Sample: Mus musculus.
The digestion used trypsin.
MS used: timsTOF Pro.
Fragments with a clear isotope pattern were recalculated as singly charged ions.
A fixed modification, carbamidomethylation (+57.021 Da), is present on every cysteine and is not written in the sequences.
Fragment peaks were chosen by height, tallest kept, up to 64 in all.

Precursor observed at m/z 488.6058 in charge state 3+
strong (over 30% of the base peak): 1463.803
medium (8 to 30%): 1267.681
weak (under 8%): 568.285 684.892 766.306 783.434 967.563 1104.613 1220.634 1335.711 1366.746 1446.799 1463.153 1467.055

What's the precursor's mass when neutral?
That works out to 1462.796 Da: (m/z − 1.00728) × 3.

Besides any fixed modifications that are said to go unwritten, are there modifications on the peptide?
Yes; hydroxyisobutyrylation on K8.

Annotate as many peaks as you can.
783.43: y(6), 967.56: y(8), 1104.61: y(9), 1267.68: y(10), 1366.75: y(11), 568.29: b(5), 1220.63: b(10), 1463.80: precursor

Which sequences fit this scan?
PVYHAITK(hib)HSPK (confidence 0.90)